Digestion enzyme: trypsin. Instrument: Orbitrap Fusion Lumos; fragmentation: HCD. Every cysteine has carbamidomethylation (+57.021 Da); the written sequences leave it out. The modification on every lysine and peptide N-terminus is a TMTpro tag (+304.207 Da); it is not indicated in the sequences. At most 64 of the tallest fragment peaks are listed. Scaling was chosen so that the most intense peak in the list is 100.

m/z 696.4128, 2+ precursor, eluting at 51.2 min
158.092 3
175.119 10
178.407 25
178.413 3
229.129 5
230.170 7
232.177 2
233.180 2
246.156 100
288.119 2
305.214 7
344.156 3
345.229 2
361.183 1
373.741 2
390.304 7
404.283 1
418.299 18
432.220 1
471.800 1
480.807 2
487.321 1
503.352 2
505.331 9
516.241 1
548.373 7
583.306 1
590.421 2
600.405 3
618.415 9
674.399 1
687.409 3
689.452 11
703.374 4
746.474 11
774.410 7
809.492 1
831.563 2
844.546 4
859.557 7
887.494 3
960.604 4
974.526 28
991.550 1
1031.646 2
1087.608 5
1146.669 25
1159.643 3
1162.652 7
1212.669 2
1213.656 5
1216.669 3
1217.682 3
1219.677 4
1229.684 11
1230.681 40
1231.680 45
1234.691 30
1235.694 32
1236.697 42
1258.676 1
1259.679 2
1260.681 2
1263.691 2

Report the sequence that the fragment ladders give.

Precursor at m/z 696.4128 and 2+, hence neutral mass 1390.811 Da.

With water plus a proton (19.018) as the starting point, the y ladder from the C-terminus reads:
y1 175.119: +156.101 = R
y2 246.156: +71.037 = A
y3 361.183: +115.027 = D
y4 432.220: +71.037 = A
y(n) 703.374: +271.154 = residues left unassigned
y(n) 774.410: +71.036 = A
y(n) 887.494: +113.084 = L/I
y(n) 974.526: +87.032 = S
Intact peptide (MH+) less the final y ion: 417.29 = L/I with the terminal +304.21

Reading the b ions from the N-terminus, with a proton (1.007) as the start:
b1 418.299: +417.292 = L/I with the terminal +304.21
b2 505.331: +87.032 = S
b3 618.415: +113.084 = L/I
b4 689.452: +71.037 = A
b5 746.474: +57.022 = G
b6 859.557: +113.083 = L/I
b7 960.604: +101.047 = T
b8 1031.646: +71.042 = A
b9 1146.669: +115.023 = D
(MH+ - H2O) less the final b ion: 227.14 = tentatively A + R, or L/I + N, or Q + V, order unknown

The peptide in the match is ISIAGLTADAR, at 1390.810 Da by calculation. Note that the steps do not separate L from I.

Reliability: 0.99
Assignments: y1-NH3+ 158.092 | y1+ 175.119 | y2-NH3+ 229.129 | y2+ 246.156 | int TAD 288.119 | tag ion 305.214 | y3-NH3+ 344.156 | y3+ 361.183 | a1+ 390.304 | b1+ 418.299 | y4+ 432.220 | b2-H2O+ 487.321 | b2+ 505.331 | y5-NH3+ 516.241 | a3+ 590.421 | b3-H2O+ 600.405 | b3+ 618.415 | p-H2O++ 687.409 | b4+ 689.452 | y7+ 703.374 | b5+ 746.474 | y8+ 774.410 | a6+ 831.563 | b6+ 859.557 | y9+ 887.494 | b7+ 960.604 | y10+ 974.526 | b8+ 1031.646 | b9+ 1146.669